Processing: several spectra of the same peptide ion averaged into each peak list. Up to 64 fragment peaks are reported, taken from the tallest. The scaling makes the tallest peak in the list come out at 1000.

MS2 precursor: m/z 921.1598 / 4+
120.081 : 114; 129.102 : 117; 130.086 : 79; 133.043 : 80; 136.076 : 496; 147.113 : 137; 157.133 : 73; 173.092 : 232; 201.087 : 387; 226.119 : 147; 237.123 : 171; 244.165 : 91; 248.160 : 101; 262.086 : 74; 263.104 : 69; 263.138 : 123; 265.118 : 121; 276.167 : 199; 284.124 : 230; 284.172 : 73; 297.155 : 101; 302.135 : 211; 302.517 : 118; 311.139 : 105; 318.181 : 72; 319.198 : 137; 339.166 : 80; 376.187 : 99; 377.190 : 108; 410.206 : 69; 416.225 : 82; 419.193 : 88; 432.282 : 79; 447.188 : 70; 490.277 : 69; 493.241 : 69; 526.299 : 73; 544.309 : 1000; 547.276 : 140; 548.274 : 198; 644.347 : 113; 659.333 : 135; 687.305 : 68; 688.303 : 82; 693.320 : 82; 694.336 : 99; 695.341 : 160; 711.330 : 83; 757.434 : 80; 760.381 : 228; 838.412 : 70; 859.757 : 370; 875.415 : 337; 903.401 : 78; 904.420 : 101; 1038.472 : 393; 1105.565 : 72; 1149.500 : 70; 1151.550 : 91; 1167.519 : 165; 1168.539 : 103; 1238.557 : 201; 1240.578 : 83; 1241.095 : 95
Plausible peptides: {"AETYFVALDDTGHVIN(deam)SGYQTC(cam)AEYDTDPQATK": 0.90}
Modified residues: deamidation on N16 and carbamidomethylation on C22
Elemental formula: C159H233N39O60S
Residues whose order the peaks leave open: Y4-V6, A7-C22, P29-Q30
Ion assignments: 544.309 -> y5, 136.076 -> imm(Y), 1038.472 -> y9, 201.087 -> b2, 875.415 -> y8, 173.092 -> a2, 284.124 -> b3-H2O, 760.381 -> y7, 302.135 -> b3, 1238.557 -> y11, 237.123 -> TY-CO internal, 1167.519 -> y10, 226.119 -> PQ internal, 319.198 -> y3, 147.113 -> y1, 659.333 -> y6, 265.118 -> TY internal, 129.102 -> y1-H2O, 120.081 -> imm(F), 311.139 -> YF internal, 1168.539 -> y10 iso1, 248.160 -> y2, 297.155 -> PQA internal, 711.330 -> b6, 693.320 -> b6-H2O, 133.043 -> imm(C(cam)), 130.086 -> y1-NH3, 903.401 -> y32 4+, 262.086 -> TC(cam) internal, 526.299 -> y5-H2O, 318.181 -> FVA internal, 447.188 -> b4-H2O, 1149.500 -> y10-H2O, 410.206 -> YFV internal

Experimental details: The sample was prepared from Escherichia coli. The technique used to fragment the peptides was HCD.